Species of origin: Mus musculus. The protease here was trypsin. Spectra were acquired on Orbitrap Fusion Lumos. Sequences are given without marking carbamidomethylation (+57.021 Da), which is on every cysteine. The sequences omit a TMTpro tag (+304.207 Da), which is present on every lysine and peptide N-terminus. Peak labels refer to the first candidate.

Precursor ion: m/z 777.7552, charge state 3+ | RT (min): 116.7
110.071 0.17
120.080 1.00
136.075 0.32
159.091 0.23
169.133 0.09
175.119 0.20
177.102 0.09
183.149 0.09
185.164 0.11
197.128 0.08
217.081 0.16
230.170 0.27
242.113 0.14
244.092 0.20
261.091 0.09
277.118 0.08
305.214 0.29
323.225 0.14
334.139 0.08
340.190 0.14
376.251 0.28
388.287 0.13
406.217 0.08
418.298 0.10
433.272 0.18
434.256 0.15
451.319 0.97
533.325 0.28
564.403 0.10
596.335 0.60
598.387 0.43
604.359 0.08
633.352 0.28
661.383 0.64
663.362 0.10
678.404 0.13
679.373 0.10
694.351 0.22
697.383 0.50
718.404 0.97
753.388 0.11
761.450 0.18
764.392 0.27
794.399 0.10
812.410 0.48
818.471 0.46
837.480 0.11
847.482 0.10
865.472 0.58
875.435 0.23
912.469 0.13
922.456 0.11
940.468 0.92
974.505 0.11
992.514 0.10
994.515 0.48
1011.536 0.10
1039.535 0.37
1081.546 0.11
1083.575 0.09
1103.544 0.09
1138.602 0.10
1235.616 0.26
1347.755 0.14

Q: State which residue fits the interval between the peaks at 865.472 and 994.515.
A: Measured gap 129.043 versus residue mass 129.043: a match to glutamate (E).

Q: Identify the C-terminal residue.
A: K, that is, lysine.

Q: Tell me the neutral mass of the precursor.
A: 2330.244 Da, from (m/z − 1.00728) × 3.

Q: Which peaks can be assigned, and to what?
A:
120.080: imm(F)
136.075: imm(Y)
217.081: internal ES
277.118: internal FE
305.214: cleaved tag
334.139: internal GFE
434.256: b1
451.319: y1
533.325: b2
598.387: y2
661.383: b3
718.404: b4
761.450: y3
818.471: y4
837.480: a5
865.472: b5
994.515: b6
1081.546: b7
1235.616: b9-H2O

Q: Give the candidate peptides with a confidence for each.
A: EVQGFESATFLGYFK
P(correct): 0.99

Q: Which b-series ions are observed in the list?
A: b1, b2, b3, b4, b5, b6 and b7.

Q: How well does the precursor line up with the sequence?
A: The theoretical m/z is 777.7554, which gives an error of -0.3 ppm.

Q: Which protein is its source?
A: Gelsolin (GSN, Q3SX14, Bos taurus), residues 97 to 111.